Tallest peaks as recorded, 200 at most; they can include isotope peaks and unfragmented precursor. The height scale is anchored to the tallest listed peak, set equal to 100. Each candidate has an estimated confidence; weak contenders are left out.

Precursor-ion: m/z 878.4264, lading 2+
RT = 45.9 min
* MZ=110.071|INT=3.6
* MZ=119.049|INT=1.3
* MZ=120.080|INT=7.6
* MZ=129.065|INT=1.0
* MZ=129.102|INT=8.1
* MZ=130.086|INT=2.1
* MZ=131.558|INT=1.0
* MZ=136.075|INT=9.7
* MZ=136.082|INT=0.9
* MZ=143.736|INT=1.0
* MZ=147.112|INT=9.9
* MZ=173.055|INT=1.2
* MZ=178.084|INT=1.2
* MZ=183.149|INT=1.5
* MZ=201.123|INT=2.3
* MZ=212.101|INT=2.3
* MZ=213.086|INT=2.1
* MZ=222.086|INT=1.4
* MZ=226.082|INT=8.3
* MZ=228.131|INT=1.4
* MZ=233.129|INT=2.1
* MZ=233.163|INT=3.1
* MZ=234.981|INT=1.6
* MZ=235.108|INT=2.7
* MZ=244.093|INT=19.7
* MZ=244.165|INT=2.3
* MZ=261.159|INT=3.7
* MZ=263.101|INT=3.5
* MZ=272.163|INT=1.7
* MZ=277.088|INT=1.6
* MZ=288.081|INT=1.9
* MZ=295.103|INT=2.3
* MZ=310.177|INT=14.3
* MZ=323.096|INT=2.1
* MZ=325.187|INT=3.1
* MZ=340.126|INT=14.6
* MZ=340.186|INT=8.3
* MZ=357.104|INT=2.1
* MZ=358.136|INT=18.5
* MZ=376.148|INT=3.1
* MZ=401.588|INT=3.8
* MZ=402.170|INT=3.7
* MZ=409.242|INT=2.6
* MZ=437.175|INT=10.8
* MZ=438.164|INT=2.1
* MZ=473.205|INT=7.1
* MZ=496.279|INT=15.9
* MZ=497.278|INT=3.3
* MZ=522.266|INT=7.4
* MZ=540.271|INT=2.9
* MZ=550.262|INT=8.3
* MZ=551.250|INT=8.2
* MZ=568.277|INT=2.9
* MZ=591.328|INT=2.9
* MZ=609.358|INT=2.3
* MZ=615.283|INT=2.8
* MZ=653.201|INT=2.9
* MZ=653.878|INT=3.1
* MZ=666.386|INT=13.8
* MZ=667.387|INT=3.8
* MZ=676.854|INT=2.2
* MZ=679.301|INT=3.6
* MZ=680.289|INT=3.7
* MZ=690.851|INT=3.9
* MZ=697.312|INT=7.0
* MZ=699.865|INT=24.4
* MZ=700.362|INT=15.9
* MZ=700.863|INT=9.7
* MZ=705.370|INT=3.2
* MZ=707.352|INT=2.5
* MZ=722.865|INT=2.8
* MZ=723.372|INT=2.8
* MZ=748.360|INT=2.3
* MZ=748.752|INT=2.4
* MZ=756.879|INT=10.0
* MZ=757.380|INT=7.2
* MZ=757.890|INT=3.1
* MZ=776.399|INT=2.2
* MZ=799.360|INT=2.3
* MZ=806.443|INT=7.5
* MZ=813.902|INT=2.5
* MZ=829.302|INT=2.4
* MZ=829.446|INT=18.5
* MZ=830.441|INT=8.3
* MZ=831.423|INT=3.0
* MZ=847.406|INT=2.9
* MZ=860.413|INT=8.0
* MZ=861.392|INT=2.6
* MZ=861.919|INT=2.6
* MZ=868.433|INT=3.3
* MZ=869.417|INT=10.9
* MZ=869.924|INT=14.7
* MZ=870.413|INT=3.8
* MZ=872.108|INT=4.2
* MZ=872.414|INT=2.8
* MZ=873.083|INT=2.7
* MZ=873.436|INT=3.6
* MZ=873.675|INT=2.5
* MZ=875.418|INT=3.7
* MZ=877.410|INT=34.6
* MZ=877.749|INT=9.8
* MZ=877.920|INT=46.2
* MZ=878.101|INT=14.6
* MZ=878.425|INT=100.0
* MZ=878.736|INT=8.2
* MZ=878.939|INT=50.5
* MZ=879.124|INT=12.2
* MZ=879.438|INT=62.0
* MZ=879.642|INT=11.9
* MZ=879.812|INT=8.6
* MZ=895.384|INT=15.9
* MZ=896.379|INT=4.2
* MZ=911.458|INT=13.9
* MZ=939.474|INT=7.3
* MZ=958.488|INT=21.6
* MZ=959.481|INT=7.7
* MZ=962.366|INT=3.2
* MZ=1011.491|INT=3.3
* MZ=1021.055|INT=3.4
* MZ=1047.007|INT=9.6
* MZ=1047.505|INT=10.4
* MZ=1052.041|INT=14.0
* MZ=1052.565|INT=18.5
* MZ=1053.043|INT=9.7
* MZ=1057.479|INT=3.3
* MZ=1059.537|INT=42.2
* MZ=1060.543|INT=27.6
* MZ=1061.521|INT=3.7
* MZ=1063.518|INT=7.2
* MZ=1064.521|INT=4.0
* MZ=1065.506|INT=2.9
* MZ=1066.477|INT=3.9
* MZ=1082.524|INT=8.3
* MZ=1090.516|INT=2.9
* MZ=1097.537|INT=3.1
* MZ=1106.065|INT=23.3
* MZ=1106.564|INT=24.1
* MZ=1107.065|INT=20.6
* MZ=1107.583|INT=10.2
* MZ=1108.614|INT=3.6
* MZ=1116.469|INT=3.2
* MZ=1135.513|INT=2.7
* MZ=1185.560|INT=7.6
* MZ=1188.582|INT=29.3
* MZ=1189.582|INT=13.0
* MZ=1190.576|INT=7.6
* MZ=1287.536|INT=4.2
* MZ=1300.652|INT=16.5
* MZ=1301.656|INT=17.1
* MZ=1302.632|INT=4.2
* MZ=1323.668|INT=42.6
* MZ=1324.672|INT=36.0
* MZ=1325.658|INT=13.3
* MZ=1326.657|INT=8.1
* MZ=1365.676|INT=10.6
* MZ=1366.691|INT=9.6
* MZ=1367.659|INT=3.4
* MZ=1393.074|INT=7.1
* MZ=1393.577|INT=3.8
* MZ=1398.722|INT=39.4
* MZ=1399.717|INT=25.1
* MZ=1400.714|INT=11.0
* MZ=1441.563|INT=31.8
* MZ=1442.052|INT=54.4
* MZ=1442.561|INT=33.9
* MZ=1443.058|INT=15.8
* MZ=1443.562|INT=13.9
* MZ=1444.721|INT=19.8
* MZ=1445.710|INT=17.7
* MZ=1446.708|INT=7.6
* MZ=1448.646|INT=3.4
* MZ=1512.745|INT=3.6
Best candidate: ENNPLETEYGLSVYK (confidence 99%)
Modified residues: none
Monoisotopic mass: 1754.8363 Da
Intensity explained: 39%
Stretches of unproven order: none
Annotation: 147.112 y1, 310.177 y2, 409.242 y3, 496.279 y4, 609.358 y5, 666.386 y6, 829.446 y7, 958.488 y8, 1059.537 y9, 1188.582 y10, 1301.656 y11, 1398.722 y12, 699.865 y12^2, 1512.745 y13, 756.879 y13^2, 813.902 y14^2, 244.093 b2, 358.136 b3, 568.277 b5, 697.312 b6, 129.102 y1-H2O, 130.086 y1-NH3, 690.851 y12-H2O^2, 748.360 y13-NH3^2, 226.082 b2-H2O, 340.126 b3-H2O, 437.175 b4-H2O, 438.164 b4-NH3, 550.262 b5-H2O, 551.250 b5-NH3, 679.301 b6-H2O, 680.289 b6-NH3, 869.417 prec-H2O^2, 869.924 prec-NH3^2, 878.425 prec^2, 201.123 int. LS, 212.101 int. NP, 325.187 int. NPL, 340.186 int. PLE, 136.075 imm. Y, 497.278 y4 isotope, 667.387 y6 isotope, 700.362 y12^2 isotope, 700.863 y12^2 2nd isotope, 757.380 y13^2 isotope, 1060.543 y9 isotope, 1189.582 y10 isotope, 1190.576 y10 2nd isotope, 1399.717 y12 isotope, 1400.714 y12 2nd isotope

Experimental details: This sample is of Homo sapiens origin. These are HCD spectra.